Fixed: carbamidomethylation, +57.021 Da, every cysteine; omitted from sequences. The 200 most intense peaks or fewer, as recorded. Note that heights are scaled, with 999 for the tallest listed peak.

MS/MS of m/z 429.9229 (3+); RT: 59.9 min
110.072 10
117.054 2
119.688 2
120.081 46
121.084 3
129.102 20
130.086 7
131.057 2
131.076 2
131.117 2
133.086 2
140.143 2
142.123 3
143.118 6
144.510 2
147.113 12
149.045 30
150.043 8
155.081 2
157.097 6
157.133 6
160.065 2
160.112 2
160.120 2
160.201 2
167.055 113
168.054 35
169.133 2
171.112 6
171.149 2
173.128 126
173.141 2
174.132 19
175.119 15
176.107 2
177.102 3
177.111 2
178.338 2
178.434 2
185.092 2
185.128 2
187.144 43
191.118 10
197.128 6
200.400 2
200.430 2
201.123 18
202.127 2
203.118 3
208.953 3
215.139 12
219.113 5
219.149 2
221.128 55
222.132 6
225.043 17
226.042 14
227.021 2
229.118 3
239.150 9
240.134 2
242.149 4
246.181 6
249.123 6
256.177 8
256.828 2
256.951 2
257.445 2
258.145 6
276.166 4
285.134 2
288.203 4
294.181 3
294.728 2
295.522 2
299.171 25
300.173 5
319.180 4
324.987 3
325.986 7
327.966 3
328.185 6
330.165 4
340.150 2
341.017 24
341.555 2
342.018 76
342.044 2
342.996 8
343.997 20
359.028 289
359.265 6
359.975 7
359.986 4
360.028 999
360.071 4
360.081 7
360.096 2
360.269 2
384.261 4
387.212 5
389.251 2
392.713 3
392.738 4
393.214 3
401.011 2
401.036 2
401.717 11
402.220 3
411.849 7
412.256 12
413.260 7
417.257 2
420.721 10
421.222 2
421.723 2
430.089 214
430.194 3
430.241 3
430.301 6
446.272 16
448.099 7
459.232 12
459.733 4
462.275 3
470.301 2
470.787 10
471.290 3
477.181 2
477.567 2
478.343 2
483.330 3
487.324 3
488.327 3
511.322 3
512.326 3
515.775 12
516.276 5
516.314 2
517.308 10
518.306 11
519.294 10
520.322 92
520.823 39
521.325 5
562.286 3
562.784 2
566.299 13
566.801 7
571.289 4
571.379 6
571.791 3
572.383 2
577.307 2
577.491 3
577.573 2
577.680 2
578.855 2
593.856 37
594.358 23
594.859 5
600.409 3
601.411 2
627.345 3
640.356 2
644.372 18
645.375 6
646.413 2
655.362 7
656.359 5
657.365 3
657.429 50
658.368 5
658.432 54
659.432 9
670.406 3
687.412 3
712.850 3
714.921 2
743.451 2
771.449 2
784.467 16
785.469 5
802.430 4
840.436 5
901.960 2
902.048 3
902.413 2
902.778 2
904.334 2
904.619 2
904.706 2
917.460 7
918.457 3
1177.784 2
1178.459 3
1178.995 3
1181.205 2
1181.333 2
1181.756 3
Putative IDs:
1. TFVRPGLAGLTR - 0.90
Modifications: none | Formula: C58H98N18O15 | Explained intensity: 13% | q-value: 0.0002 | Observed mass: 1286.747 Da | Residues whose order the peaks leave open: none
Peaks accounted for: y1+ at 175.119, y2+ at 276.166, y3+ at 389.251, y4+ at 446.272, y5+ at 517.308, y7+ at 687.412, y8+ at 784.467, y8++ at 392.738, y9++ at 470.787, y10++ at 520.322, y11++ at 593.856, b2+ at 249.123, b6+ at 658.368, b7+ at 771.449, y9-NH3++ at 462.275, b6-H2O+ at 640.356, a2+ at 221.128, a7+ at 743.451, immonium F at 120.081, immonium F iso1 at 121.084, a2+ iso1 at 222.132, y9++ iso1 at 471.290, y10++ iso1 at 520.823, y10++ iso2 at 521.325, y11++ iso1 at 594.358, y11++ iso2 at 594.859, y8+ iso1 at 785.469

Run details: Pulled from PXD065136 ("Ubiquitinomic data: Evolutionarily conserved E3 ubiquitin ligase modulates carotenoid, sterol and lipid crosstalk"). Sample source (organism): Phaffia rhodozyma. Digest: trypsin. These are HCD spectra acquired on Q Exactive HF-X.